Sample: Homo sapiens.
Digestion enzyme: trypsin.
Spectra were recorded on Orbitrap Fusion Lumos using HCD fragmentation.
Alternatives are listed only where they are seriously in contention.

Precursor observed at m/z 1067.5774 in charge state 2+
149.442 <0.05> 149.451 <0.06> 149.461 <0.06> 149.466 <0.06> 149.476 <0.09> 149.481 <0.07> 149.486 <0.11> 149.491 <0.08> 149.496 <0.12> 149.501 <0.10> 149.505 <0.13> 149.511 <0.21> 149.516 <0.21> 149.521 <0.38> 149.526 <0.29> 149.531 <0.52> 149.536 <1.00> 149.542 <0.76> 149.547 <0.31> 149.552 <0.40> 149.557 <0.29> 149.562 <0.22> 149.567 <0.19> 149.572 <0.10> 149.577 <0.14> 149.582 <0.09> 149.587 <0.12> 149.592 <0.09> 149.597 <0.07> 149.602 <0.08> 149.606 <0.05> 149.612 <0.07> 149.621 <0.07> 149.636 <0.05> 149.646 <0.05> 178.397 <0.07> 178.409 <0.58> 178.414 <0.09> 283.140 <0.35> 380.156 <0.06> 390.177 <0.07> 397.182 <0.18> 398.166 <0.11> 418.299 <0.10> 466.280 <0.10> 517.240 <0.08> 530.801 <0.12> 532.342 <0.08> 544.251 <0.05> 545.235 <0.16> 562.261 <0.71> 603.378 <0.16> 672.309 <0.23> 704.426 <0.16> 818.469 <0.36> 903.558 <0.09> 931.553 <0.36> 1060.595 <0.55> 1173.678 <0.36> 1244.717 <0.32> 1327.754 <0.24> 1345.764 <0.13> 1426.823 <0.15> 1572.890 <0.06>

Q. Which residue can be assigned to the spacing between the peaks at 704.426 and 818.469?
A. The residue matching the gap of 114.043 is asparagine (N), residue mass 114.043.

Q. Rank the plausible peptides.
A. [+304.2071]-LNATNIELATVQPGQNF
Estimated confidence: very strong

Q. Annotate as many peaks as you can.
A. QPG internal at 283.140, y3-18 at 390.177, PGQN internal at 397.182, b1 at 418.299, b2 at 532.342, y5-17 at 545.235, y5 at 562.261, b3 at 603.378, b4 at 704.426, b5 at 818.469, a6 at 903.558, b6 at 931.553, b7 at 1060.595, b8 at 1173.678, b9 at 1244.717, b10-18 at 1327.754, b10 at 1345.764, b11-18 at 1426.823, b12 at 1572.890

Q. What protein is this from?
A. Proteasome subunit alpha type-5 (PSMA5, P28066), residues 210 to 226.